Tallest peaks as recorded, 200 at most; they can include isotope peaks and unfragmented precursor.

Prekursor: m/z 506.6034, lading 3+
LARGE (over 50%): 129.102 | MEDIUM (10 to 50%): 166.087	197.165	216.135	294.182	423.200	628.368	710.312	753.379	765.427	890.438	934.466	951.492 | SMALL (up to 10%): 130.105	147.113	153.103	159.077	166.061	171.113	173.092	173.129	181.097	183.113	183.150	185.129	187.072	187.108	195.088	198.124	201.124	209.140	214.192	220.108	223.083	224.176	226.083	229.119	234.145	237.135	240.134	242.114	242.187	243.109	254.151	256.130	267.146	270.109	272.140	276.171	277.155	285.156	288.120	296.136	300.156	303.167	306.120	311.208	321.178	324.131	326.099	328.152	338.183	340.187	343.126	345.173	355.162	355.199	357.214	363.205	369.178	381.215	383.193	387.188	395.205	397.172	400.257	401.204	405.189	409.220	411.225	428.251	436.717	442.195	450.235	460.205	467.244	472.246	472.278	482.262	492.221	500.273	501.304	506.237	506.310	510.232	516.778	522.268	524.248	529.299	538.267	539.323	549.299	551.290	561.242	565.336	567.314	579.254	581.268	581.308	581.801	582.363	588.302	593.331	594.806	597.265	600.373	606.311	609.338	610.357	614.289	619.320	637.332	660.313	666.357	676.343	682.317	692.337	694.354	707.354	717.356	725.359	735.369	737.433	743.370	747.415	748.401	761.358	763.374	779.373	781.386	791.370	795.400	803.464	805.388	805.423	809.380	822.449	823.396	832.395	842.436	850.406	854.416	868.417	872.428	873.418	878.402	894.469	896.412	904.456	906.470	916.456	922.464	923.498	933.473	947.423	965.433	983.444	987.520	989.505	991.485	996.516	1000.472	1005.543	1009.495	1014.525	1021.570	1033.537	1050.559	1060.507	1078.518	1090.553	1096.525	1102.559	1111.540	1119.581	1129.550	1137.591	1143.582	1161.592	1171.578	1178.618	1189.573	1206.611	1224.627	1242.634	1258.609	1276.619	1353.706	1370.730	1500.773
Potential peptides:
1. KLDATVHGEVSSKF (high, 99%)
Chemical formula: C67H108N18O22
Error: -0.1 ppm
Intensity explained: 41%
Bonds covered: 12 of 13
Protein match: Protein disulfide-isomerase 2 (pdi-2, Q17770)
Protein's organism: Caenorhabditis elegans
Observed mass: 1516.788 Da
Explained peaks: 951.492 -> b9 | 166.087 -> y1 | 890.438 -> y8 | 753.379 -> y7 | 628.368 -> b6 | 294.182 -> y2 | 934.466 -> b9-NH3 | 423.200 -> internal-VHGE | 765.427 -> b7 | 822.449 -> b8 | 923.498 -> a9 | 1050.559 -> b10 | 324.131 -> internal-HGE | 610.357 -> b6-H2O | 1119.581 -> b11-H2O | 270.109 -> internal-DAT-H2O | 600.373 -> a6 | 288.120 -> internal-DAT | 1276.619 -> y12 | 303.167 -> internal-SSK | 224.176 -> b2-H2O | 381.215 -> y3 | 567.314 -> y5 | 805.423 -> b8-NH3 | 357.214 -> b3 | 395.205 -> internal-TVHG | 340.187 -> b3-NH3 | 748.401 -> b7-NH3 | 242.187 -> b2 | 1033.537 -> b10-NH3 | 401.204 -> internal-LDAT | 529.299 -> b5 | 277.155 -> y2-NH3 | 737.433 -> a7 | 1137.591 -> b11 | 1090.553 -> y10 | 387.188 -> internal-DATV | 1224.627 -> b12 | 300.156 -> internal-LDA | 214.192 -> a2 | 306.120 -> internal-HGE-H2O | 735.369 -> y7-H2O | 989.505 -> y9 | 1206.611 -> b12-H2O | 411.225 -> b4-NH3 | 285.156 -> internal-SSK-H2O | 873.418 -> y8-NH3 | 409.220 -> internal-ATVH | 428.251 -> b4 | 501.304 -> a5 | 338.183 -> internal-TVH | 872.428 -> y8-H2O | 467.244 -> b9-H2O++ | 747.415 -> b7-H2O | 1258.609 -> y12-H2O | 400.257 -> a4 | 516.778 -> b10-H2O++ | 450.235 -> y4-H2O | 933.473 -> b9-H2O | 1161.592 -> y11 | 1143.582 -> y11-H2O | 276.171 -> y2-H2O | 436.717 -> y8-H2O++ | 549.299 -> y5-H2O | 363.205 -> y3-H2O

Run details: Source species: Caenorhabditis elegans. The sample: strain: syp-4::ha(ie29); gfp::cosa-1(meIs8); genotype: HA-tagged SYP-4, GFP-tagged COSA-1; material: meiotic nuclei from germline; time: young adult (48 hours after L1); medium: peptone-enriched nematode growth medium with E. coli OP50; treatment: bait: anti-HA antibody (SYP-4::HA); extract: anti-HA immunoprecipitation, in-gel digestion. The protease used was chymotrypsin.